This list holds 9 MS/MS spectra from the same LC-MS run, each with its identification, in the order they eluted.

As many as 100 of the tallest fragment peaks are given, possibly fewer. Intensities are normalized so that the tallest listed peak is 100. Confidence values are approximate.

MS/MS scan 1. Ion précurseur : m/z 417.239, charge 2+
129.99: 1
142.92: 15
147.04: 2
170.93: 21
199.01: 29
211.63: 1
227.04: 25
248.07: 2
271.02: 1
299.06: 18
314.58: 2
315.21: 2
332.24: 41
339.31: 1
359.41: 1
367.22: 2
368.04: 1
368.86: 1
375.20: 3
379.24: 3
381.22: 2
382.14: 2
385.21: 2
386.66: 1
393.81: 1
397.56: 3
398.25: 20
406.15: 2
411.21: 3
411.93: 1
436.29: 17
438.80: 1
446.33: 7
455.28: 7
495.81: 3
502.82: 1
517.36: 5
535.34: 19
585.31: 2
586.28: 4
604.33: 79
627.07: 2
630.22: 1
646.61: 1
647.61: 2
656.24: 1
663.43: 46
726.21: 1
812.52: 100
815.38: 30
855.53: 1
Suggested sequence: AVQVGMTK [confident, 99%]
Mods: none
Monoisotopic mass: 832.4477 Da
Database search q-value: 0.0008
Fragment ions: [(663.43, "y6"), (332.24, "y6++"), (398.25, "b4"), (535.34, "y5"), (299.06, "b3"), (436.29, "y4"), (455.28, "b5"), (517.36, "y5-H2O"), (586.28, "b6"), (379.24, "y3"), (248.07, "y2")]

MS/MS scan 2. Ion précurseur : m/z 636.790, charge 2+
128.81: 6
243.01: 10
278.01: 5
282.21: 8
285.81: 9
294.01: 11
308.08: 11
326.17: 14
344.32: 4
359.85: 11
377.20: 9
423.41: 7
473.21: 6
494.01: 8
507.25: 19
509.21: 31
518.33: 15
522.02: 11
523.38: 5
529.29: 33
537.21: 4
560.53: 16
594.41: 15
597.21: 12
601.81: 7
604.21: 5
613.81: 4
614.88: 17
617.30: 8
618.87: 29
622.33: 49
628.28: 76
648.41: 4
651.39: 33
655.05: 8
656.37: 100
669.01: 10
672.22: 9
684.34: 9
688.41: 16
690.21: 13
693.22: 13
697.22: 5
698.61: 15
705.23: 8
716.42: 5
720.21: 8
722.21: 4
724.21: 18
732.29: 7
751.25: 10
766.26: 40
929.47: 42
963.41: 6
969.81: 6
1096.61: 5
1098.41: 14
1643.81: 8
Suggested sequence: TNKYDEAFER [confident, 99%]
Mods: none
Monoisotopic mass: 1271.5782 Da
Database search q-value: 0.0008
Fragment ions: [(628.28, "p-H2O++"), (622.33, "b5"), (929.47, "y7"), (766.26, "y6"), (651.39, "y5"), (529.29, "y8++"), (507.25, "b4"), (326.17, "b3-H2O or y5++"), (1098.41, "b9"), (522.02, "y4"), (751.25, "b6"), (604.21, "b5-H2O"), (344.32, "b3")]

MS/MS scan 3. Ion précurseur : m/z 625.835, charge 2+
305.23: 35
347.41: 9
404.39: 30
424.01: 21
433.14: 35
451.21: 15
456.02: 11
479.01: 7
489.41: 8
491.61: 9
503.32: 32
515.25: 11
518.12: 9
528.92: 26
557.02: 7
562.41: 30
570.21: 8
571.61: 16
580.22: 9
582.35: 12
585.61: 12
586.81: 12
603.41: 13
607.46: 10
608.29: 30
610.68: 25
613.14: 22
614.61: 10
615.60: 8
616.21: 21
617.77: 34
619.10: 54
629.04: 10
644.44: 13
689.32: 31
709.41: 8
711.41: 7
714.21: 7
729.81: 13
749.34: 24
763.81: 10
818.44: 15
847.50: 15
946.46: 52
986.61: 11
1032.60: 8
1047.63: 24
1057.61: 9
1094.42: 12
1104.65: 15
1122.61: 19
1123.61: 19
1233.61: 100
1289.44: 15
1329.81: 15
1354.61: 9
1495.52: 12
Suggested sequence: RFEEGEVVTGK [confident, 99%]
Mods: none
Monoisotopic mass: 1249.6303 Da
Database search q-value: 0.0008
Fragment ions: [(619.10, "b5"), (946.46, "b8"), (433.14, "b3"), (305.23, "y3"), (617.77, "p-NH3++"), (503.32, "y5"), (689.32, "y7"), (562.41, "b4"), (404.39, "y4"), (1047.63, "b9"), (847.50, "b7"), (818.44, "y8"), (1104.65, "b10"), (1094.42, "y10")]

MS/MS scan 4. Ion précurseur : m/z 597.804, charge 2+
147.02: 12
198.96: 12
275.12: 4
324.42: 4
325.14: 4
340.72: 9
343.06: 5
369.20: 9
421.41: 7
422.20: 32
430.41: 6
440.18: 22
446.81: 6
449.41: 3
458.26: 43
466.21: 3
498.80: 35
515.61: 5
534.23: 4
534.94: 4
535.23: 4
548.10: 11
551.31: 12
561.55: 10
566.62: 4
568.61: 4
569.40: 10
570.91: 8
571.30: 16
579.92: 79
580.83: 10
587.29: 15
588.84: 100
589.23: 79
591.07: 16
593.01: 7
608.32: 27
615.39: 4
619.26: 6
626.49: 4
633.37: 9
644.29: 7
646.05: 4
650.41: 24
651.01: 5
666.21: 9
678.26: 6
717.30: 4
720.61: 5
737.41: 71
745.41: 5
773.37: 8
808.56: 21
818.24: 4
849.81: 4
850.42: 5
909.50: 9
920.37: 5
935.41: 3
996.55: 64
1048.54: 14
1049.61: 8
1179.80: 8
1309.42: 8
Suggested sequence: VVSTAEGEFQK [confident, 99%]
Mods: none
Monoisotopic mass: 1193.5928 Da
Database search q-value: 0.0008
Fragment ions: [(588.84, "p-H2O++"), (737.41, "y6"), (996.55, "y9"), (458.26, "b5"), (498.80, "y9++"), (422.20, "y3"), (608.32, "y5"), (440.18, "b5-H2O"), (808.56, "y7"), (587.29, "b6"), (1048.54, "b10"), (551.31, "y4"), (147.02, "y1"), (569.40, "b6-H2O"), (909.50, "y8"), (369.20, "b4-H2O"), (1049.61, "b10 isotope"), (773.37, "b8"), (644.29, "b7"), (920.37, "b9"), (745.41, "a8"), (534.23, "y4-NH3"), (275.12, "y2")]

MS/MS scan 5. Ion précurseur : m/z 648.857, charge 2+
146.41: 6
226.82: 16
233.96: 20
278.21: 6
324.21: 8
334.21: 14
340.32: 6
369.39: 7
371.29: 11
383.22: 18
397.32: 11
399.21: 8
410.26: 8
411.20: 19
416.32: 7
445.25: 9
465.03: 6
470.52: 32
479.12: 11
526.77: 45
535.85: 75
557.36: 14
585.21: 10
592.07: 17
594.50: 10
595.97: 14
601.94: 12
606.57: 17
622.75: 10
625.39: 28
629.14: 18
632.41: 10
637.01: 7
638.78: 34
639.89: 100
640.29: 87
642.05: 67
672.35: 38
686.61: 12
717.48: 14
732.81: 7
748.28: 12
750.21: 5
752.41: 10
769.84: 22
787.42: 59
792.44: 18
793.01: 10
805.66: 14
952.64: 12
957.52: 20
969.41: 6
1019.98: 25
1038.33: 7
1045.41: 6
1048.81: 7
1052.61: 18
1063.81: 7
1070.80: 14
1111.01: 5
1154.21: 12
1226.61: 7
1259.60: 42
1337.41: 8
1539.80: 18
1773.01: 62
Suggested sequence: ILLAVDDSVHSK [confident, 99%]
Mods: none
Monoisotopic mass: 1295.7085 Da
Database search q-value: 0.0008
Fragment ions: [(639.89, "p-H2O++"), (535.85, "y10++"), (787.42, "y7"), (526.77, "y10-H2O++"), (672.35, "y6"), (470.52, "y4"), (625.39, "b6"), (957.52, "y9"), (233.96, "y2"), (411.20, "b4"), (1052.61, "y10-H2O"), (383.22, "a4"), (557.36, "y5"), (1070.80, "y10"), (479.12, "y9++"), (371.29, "y3"), (1063.81, "b10"), (1045.41, "b10-H2O"), (340.32, "b3")]

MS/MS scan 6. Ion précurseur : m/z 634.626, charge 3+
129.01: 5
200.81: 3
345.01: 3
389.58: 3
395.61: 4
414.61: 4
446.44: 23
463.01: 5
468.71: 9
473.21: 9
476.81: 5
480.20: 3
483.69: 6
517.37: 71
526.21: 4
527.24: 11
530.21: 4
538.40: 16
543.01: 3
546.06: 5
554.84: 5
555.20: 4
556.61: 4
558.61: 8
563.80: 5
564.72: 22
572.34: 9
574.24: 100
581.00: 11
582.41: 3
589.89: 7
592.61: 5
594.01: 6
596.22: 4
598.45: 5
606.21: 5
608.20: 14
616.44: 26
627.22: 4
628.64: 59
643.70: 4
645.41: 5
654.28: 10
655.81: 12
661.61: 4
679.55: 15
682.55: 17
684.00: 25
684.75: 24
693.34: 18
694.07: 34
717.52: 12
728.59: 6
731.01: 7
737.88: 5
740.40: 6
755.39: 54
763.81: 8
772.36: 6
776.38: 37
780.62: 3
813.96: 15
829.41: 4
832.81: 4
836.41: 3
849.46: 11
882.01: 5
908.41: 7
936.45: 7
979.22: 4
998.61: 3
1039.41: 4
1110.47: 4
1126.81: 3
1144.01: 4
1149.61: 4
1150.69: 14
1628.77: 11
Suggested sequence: FKFDGC[Carbamidomethyl]PNC[Carbamidomethyl]C[Carbamidomethyl]VASIAR [confident, 99%]
Mods: carbamidomethylation on C6, carbamidomethylation on C9 and carbamidomethylation on C10
Monoisotopic mass: 1900.8382 Da
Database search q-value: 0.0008
Fragment ions: [(574.24, "y10++"), (517.37, "y5"), (628.64, "p-H2O+++"), (755.39, "b6"), (776.38, "y7"), (616.44, "y6"), (684.75, "b11-H2O++ or b11-NH3++"), (446.44, "y4"), (693.34, "b11++"), (538.40, "b4"), (813.96, "y14++"), (1628.77, "a14"), (654.28, "y11++"), (468.71, "y8++"), (936.45, "y8"), (483.69, "b8++"), (772.36, "b13++"), (740.40, "y13++"), (645.41, "y11-H2O++"), (563.80, "b9++"), (598.45, "y6-H2O"), (554.84, "b9-H2O++"), (643.70, "b10++")]

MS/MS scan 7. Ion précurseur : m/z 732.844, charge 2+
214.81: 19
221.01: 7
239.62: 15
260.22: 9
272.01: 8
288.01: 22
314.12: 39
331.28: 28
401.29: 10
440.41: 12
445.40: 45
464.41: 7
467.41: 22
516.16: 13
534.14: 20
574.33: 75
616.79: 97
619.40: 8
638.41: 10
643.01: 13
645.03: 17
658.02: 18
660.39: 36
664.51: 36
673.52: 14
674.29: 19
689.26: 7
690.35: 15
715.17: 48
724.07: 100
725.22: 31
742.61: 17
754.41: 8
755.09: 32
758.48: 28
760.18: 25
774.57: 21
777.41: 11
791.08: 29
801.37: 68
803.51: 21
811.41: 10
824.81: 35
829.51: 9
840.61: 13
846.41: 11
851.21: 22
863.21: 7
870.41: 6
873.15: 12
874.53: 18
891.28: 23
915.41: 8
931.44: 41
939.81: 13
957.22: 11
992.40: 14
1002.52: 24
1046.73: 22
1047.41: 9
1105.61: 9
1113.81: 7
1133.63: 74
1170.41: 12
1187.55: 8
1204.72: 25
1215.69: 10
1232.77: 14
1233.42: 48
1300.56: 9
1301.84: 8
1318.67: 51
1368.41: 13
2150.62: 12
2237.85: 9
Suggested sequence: MTVSDEEVENALK [confident, 99%]
Mods: none
Monoisotopic mass: 1463.6814 Da
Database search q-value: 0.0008
Fragment ions: [(724.07, "p-H2O++"), (616.79, "y11++"), (574.33, "y5"), (1133.63, "y10"), (1318.67, "b12"), (445.40, "y4"), (931.44, "y8"), (314.12, "b3-H2O"), (331.28, "y3"), (1002.52, "b9-H2O"), (891.28, "b8"), (1046.73, "y9"), (534.14, "b5"), (1232.77, "y11"), (992.40, "a9"), (673.52, "y6"), (516.16, "b5-H2O"), (1215.69, "y11-NH3"), (401.29, "b4-H2O"), (1300.56, "b12-H2O"), (260.22, "y2"), (1187.55, "b11-H2O")]

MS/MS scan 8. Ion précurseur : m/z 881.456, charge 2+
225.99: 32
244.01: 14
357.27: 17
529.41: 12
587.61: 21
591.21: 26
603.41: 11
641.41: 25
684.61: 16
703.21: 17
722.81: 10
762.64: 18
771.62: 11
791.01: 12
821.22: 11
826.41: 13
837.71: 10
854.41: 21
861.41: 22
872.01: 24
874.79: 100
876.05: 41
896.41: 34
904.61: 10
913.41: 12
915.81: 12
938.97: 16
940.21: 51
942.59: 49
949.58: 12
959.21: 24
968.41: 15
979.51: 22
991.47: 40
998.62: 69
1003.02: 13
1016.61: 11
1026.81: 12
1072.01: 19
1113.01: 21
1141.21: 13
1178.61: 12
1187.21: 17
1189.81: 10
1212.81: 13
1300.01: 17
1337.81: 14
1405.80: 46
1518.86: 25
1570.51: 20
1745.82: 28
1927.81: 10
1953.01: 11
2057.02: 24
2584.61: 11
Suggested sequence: IYNELMGGISDVILPK [probable, 90%]
Mods: none
Monoisotopic mass: 1760.9383 Da
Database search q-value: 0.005
Fragment ions: [(998.62, "y10"), (1405.80, "b13"), (991.47, "b9"), (1518.86, "b14"), (861.41, "b8-NH3"), (357.27, "y3"), (684.61, "y6"), (244.01, "y2"), (821.22, "b7"), (771.62, "y7")]

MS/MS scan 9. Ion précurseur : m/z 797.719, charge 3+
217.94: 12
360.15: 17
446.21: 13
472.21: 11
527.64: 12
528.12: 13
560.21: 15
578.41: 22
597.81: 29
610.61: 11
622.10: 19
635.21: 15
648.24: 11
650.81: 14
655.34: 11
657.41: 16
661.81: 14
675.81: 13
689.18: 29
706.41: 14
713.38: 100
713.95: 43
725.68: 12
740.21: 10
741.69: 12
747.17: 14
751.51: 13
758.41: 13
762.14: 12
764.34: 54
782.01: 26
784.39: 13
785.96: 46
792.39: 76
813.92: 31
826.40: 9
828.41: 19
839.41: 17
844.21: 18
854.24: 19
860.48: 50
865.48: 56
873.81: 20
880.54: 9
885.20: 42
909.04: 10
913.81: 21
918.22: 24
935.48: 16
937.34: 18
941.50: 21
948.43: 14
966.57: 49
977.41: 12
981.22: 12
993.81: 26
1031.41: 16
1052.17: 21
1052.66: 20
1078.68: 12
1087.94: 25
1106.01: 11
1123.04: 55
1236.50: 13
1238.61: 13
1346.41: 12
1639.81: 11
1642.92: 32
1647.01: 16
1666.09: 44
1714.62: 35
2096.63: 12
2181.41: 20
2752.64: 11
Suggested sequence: NPDDTITAIITGNVTNEDFAAAK [probable, 90%]
Mods: none
Monoisotopic mass: 2390.1601 Da
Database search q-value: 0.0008
Fragment ions: [(713.38, "b14++"), (865.48, "y8"), (1123.04, "b22++"), (764.34, "b15++"), (966.57, "y9"), (885.20, "b17++"), (597.81, "b12-H2O++"), (1087.94, "b21++"), (578.41, "b11++"), (941.50, "b9"), (1052.17, "b20++"), (828.41, "b8"), (360.15, "y4"), (948.43, "y9-H2O"), (1236.50, "y12"), (528.12, "b10++"), (751.51, "y7"), (1078.68, "b21-H2O++")]

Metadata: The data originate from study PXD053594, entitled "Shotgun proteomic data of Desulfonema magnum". Material from Desulfonema magnum str. Montpellier was analysed. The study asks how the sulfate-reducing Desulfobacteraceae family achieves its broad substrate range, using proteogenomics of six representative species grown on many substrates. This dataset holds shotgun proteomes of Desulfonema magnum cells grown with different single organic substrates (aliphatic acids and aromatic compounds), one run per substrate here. The sample: material: cells; medium: butyrate; extract: whole-cell lysate, in-solution tryptic digest (shotgun). Peptides were produced with trypsin as the protease. Data acquired on Bruker Daltonics amaZon series. MS2 resolution: low (0.5 m/z tolerance).